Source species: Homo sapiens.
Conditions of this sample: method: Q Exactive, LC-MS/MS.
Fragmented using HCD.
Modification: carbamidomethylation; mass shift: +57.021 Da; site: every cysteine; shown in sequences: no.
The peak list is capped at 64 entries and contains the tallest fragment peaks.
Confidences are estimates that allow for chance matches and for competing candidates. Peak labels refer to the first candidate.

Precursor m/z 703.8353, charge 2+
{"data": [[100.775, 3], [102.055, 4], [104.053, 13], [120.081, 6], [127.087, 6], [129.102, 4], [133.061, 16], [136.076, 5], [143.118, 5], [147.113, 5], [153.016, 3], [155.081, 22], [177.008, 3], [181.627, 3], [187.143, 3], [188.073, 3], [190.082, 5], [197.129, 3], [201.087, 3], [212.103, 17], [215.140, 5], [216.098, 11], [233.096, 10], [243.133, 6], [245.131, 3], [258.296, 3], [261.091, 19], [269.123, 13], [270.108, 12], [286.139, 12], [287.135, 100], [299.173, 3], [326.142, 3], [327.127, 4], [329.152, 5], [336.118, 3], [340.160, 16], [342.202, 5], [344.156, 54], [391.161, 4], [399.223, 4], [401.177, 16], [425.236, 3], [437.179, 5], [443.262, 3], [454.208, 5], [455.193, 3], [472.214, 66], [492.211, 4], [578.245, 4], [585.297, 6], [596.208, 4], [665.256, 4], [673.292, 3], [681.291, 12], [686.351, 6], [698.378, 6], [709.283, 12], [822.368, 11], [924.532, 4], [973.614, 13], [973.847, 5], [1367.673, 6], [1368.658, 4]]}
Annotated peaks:
ion	m/z
E immonium	102.055
M immonium	104.053
internal GP-CO	127.087
y1	133.061
Y immonium	136.076
internal GP	155.081
y2	190.082
internal GGP	212.103
a2	233.096
b2	261.091
y3-H2O	269.123
y3-NH3	270.108
internal DGI	286.139
y3	287.135
internal IAGG	299.173
y4-NH3	327.127
internal YDG	336.118
y4	344.156
internal DGIL	399.223
y5	401.177
y6-NH3	455.193
y6	472.214
y7	585.297
b5	596.208
a6	681.291
y8	698.378
b6	709.283
b7	822.368
Proposed sequence: MEYDGILIAGGPGN
How sure: 0.99
PTMs: none
Formula: C61H95N15O21S
Intensity explained: 73%
Protein match: Carbamoyl-phosphate synthase [ammonia], mitochondrial (CPS1, P31327)
Protein's organism: Homo sapiens
Order taken from the database: M1-E2, Y3-G5